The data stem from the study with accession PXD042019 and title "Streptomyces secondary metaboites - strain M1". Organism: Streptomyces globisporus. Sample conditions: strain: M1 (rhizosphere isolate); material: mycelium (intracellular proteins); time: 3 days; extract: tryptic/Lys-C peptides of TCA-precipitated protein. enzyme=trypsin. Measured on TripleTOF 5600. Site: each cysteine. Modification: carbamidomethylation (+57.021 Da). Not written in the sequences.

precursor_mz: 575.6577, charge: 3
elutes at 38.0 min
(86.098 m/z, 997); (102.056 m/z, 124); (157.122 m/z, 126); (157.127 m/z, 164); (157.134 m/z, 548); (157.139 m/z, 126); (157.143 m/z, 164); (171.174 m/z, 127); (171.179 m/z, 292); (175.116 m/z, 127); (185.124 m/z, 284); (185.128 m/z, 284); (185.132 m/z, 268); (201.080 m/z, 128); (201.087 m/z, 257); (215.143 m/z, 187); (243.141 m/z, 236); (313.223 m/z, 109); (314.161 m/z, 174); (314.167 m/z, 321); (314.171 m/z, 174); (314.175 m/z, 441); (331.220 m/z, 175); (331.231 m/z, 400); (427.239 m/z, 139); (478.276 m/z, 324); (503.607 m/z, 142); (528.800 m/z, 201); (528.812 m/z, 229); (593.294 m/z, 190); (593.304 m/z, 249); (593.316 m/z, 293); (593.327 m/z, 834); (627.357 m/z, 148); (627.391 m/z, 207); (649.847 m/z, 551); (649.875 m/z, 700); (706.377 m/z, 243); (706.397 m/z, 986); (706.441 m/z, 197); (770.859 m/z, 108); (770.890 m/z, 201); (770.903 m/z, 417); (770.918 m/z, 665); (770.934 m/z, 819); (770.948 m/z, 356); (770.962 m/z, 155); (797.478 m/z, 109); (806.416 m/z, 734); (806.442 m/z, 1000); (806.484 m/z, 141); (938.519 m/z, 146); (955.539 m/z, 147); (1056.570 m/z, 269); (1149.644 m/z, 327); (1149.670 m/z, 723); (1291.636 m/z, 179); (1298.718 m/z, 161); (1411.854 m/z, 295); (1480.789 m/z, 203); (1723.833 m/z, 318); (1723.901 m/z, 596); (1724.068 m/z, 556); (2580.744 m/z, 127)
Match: IAELLETPVIEADRR, secure
PTMs: none; Explained intensity: 35%; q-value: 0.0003; Source protein: Phosphoenolpyruvate carboxylase (ppc, A0A927BHP2); Species: Streptomyces globisporus; Neutral mass: 1723.951 Da; Residues whose order the peaks leave open: P8-D13
Explained peaks: 86.098 Imm-L/I, 102.056 Imm-E, 157.134 a2, 175.116 y1, 185.128 b2, 314.171 b3, 331.220 y2, 478.276 y8(2+), 528.800 y9(2+), 593.316 y10(2+), 649.847 y11(2+), 706.397 y12(2+), 770.918 y13(2+), 806.442 y14(2+), 938.519 y8-NH3, 955.539 y8, 1056.570 y9, 1298.718 y11